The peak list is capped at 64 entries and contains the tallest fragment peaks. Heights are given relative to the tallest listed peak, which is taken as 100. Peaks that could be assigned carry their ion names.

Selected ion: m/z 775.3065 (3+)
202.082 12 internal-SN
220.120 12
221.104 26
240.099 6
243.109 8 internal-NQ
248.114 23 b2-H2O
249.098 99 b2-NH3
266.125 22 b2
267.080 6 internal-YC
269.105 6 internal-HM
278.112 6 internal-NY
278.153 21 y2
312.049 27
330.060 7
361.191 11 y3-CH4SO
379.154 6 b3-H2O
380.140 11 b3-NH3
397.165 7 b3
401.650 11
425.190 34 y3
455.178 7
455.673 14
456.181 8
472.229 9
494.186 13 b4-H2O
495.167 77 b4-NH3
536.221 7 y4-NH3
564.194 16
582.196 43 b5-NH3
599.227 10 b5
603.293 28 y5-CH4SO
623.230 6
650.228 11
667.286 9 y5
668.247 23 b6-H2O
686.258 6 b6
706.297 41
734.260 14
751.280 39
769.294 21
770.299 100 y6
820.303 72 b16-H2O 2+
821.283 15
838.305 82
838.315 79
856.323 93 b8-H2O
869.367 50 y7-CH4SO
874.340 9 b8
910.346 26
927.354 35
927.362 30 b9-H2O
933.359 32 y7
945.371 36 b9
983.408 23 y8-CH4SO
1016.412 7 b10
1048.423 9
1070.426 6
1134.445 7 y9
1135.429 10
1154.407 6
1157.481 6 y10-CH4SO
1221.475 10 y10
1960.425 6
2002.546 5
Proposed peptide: QHMDSSTSAASSSNYCNQM(+15.99)MK (0.95)
Modifications: oxidation on M19
Chemical formula: C89H142N28O37S4
Monoisotopic mass: 2322.8974 Da
Error: +0.1 ppm
Matched intensity: 64%
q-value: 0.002
Source protein: Ribonuclease pancreatic (RNASE1, P61823)
Location: 37-57
Order not fixed by the main ion series: Q1-H2, D4-S5, T7-S8, S13-N14, N17-Q18, M20-K21

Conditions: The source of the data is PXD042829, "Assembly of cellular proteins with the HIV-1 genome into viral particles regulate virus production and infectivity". Organism(s): Homo sapiens. The digest was prepared with trypsin. The mass spectrometer used for acquisition was Q Exactive. Fragment m/z values are singly charged equivalents where a charge could be assigned, and as recorded otherwise.